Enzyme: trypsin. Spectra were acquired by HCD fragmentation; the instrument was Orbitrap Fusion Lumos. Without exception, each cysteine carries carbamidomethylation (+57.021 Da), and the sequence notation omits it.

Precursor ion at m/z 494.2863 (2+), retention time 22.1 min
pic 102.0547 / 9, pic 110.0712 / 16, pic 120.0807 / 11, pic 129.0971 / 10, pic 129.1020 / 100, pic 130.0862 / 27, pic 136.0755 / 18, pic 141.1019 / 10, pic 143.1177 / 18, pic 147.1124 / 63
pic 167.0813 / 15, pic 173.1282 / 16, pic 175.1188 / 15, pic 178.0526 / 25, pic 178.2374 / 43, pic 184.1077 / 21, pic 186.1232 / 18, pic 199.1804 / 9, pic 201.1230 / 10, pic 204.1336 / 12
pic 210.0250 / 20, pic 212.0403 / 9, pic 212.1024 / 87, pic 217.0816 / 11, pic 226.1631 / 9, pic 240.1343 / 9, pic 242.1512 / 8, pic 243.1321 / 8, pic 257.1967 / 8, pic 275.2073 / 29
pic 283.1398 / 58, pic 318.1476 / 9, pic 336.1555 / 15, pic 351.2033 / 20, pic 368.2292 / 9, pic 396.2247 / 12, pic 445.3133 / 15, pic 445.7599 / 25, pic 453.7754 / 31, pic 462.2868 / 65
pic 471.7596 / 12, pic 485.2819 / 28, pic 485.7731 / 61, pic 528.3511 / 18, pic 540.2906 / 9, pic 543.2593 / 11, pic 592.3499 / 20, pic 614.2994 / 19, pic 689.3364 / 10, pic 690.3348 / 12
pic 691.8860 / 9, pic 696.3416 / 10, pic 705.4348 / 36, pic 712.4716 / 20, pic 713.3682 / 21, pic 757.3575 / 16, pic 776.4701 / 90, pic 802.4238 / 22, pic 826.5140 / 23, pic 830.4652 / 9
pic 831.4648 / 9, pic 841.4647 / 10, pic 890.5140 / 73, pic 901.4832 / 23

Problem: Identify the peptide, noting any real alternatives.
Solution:
1) PNAIM[+15.9949]AVKK (confidence 99%)

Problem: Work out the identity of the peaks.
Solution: y1 (147.11), y2 (275.21), y4 (445.31), y5 (592.35), y6 (705.43), y7 (776.47), y8 (890.51), y8 2+ (445.76), b2 (212.10), b3 (283.14), b4 (396.22), b5 (543.26), b6 (614.30), b7 (713.37), b8 (841.46), y1-H2O (129.10), y1-NH3 (130.09), y2-H2O (257.20), y5-CH4SO (528.35), y7-CH4SO (712.47), y8-CH4SO (826.51), b7-NH3 (696.34), a2 (184.11), a4 (368.23), precursor-CH4SO 2+ (462.29), precursor-H2O 2+ (485.28), precursor-NH3 2+ (485.77), int. M[+15.9949]AV (318.15)

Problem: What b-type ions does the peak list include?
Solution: b2, b3, b4, b5, b6, b7 and b8.

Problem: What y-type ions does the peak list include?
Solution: y1, y2, y4, y5, y6, y7 and y8.